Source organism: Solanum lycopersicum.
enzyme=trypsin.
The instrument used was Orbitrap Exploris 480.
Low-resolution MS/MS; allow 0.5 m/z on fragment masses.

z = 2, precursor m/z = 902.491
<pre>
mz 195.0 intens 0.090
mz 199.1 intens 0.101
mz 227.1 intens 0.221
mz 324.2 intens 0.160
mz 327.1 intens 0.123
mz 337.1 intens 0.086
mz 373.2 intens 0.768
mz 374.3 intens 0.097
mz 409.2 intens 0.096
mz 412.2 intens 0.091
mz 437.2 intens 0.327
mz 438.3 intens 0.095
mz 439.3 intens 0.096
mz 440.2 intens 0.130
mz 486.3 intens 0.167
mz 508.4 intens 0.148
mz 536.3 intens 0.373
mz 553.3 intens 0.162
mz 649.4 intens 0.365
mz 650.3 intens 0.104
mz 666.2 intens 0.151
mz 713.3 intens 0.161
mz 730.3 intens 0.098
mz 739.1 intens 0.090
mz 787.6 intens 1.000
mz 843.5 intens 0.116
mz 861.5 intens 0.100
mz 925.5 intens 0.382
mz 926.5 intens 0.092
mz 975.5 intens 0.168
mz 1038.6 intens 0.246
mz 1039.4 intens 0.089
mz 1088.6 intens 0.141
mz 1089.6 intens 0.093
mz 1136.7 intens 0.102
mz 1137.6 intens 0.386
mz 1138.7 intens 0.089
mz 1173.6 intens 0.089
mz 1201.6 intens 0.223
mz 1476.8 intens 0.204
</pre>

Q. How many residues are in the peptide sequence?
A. It contains 16 residues.

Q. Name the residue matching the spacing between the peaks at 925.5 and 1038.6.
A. gap=113.1; residue=leucine or isoleucine (L/I); residue mass=113.1

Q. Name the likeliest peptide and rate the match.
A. ETPPELVLPDNILPEK - very strong

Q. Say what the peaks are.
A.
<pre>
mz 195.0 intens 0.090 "?"
mz 199.1 intens 0.101 "?"
mz 227.1 intens 0.221 "?"
mz 324.2 intens 0.160 "?"
mz 327.1 intens 0.123 "?"
mz 337.1 intens 0.086 "?"
mz 373.2 intens 0.768 "y3+"
mz 374.3 intens 0.097 "y3+ isotope"
mz 409.2 intens 0.096 "?"
mz 412.2 intens 0.091 "?"
mz 437.2 intens 0.327 "?"
mz 438.3 intens 0.095 "?"
mz 439.3 intens 0.096 "?"
mz 440.2 intens 0.130 "?"
mz 486.3 intens 0.167 "y4+"
mz 508.4 intens 0.148 "?"
mz 536.3 intens 0.373 "b5-H2O+"
mz 553.3 intens 0.162 "?"
mz 649.4 intens 0.365 "b6-H2O+"
mz 650.3 intens 0.104 "b6-H2O+ isotope"
mz 666.2 intens 0.151 "?"
mz 713.3 intens 0.161 "y6+"
mz 730.3 intens 0.098 "?"
mz 739.1 intens 0.090 "y13++"
mz 787.6 intens 1.000 "y14++"
mz 843.5 intens 0.116 "?"
mz 861.5 intens 0.100 "b8-H2O+"
mz 925.5 intens 0.382 "y8+"
mz 926.5 intens 0.092 "y8+ isotope"
mz 975.5 intens 0.168 "?"
mz 1038.6 intens 0.246 "y9+"
mz 1039.4 intens 0.089 "y9+ isotope"
mz 1088.6 intens 0.141 "?"
mz 1089.6 intens 0.093 "?"
mz 1136.7 intens 0.102 "?"
mz 1137.6 intens 0.386 "y10+"
mz 1138.7 intens 0.089 "y10+ isotope"
mz 1173.6 intens 0.089 "?"
mz 1201.6 intens 0.223 "?"
mz 1476.8 intens 0.204 "y13+"
</pre>